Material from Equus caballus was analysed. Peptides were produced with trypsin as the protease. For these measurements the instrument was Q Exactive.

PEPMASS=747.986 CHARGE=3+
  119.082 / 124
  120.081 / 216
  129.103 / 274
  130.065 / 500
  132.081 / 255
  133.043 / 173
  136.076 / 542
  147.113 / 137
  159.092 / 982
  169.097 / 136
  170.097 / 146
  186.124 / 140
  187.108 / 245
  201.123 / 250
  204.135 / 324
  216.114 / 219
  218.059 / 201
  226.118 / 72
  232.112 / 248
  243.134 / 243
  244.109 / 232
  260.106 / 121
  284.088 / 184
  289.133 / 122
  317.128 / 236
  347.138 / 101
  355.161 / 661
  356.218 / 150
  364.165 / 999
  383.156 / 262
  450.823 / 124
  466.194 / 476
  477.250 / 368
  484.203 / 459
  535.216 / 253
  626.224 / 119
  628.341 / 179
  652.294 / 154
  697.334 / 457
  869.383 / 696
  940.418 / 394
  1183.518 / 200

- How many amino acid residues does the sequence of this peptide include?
  21 residues in total.

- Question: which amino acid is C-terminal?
  Lysine, symbol K.

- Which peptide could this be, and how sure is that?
  1. [-17.0265]-QGDVTC[+57.0215]VC[+57.0215]GVGWAGDGYIC[+57.0215]GK, 0.99

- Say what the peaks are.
  129.103  y1-H2O
133.043  imm C(cam)
136.076  imm Y
147.113  y1
159.092  imm W
186.124  y2-H2O
187.108  y2-NH3
201.123  VT internal
204.135  y2
216.114  GW-CO internal
218.059  C[+57.0215]G internal
232.112  C[+57.0215]V-CO internal
244.109  GW internal
260.106  C[+57.0215]V internal
284.088  b3
317.128  VC[+57.0215]G internal
347.138  y3-NH3
355.161  a4
364.165  y3
383.156  b4
466.194  b5-H2O
477.250  y4
484.203  b5
626.224  b6-H2O
697.334  y6
869.383  y8
940.418  y9
1183.518  y11

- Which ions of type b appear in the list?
  b3, b4 and b5.

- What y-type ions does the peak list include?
  y1, y2, y3, y4, y6, y8, y9 and y11.